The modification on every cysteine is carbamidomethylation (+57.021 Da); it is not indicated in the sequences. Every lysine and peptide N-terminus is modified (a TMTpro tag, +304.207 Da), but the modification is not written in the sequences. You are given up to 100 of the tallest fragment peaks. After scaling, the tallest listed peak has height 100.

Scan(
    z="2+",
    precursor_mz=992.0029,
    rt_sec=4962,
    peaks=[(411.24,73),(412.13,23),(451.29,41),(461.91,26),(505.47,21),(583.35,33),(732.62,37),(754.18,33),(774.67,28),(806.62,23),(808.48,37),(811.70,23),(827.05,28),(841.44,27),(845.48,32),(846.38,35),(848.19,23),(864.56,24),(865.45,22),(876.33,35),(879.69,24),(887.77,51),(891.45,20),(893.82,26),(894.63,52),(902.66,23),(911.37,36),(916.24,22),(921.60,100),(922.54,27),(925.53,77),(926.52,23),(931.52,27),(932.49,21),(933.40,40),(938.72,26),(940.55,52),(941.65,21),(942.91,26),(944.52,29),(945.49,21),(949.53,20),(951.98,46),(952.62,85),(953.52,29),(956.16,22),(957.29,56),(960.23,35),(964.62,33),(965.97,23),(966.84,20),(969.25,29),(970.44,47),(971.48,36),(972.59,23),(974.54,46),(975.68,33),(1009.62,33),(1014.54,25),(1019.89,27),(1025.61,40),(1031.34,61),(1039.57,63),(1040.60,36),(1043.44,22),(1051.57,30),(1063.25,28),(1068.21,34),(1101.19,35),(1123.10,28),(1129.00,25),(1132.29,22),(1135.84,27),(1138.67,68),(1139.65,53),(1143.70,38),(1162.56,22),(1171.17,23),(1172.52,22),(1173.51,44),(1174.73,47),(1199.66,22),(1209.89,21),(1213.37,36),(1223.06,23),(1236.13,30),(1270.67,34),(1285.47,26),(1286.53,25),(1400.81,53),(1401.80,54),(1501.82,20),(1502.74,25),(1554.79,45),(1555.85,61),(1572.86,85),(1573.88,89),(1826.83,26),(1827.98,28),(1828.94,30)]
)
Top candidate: GMNFSVVVFDTAPTGH (confidence 0.99)
PTMs: only the fixed ones; Chemical formula: C83[13C]7H136N20[15N]2O26S; Mass error: +1.0 ppm; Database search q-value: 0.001; Organism: Homo sapiens; Observed mass: 1981.991 Da
Fragment annotation:
| m/z | ion |
|---|---|
| 1573.88 | b12 M+1 |
| 1572.86 | b12 |
| 411.24 | y4 |
| 1138.67 | b8 |
| 1039.57 | b7 |
| 1401.80 | b10 M+1 |
| 1400.81 | b10 |
| 1139.65 | b8 M+1 |
| 940.55 | b6 |
| 1554.79 | b12-H2O |
| 1040.60 | b7 M+1 |
| 583.35 | y6 |
| 845.48 | y8 |
| 1828.94 | b15 M+1 |
| 944.52 | y9 |
| 1827.98 | b15 |
| 841.44 | b5 |
| 811.70 | y15^2+ |
| 412.13 | y4 M+1 |
| 1043.44 | y10 |
| 941.65 | b6 M+1 |
| 945.49 | y9 M+1 |
| 1501.82 | b11 |

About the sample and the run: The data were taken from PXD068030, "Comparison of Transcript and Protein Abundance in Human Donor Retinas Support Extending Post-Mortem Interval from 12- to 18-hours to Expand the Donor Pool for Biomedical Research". The sample material stems from Homo sapiens. Experimental condition: material: retina (macular punch inferior to fovea); mixed in multiplex: post-mortem interval 12 h and 18 h, 7 donors; fraction: high pH fraction 29% acetonitrile. The proteins were cleaved with trypsin. The mass spectrometer used was Orbitrap Eclipse, with CID as the fragmentation method. Fragment tolerance: 0.5 m/z.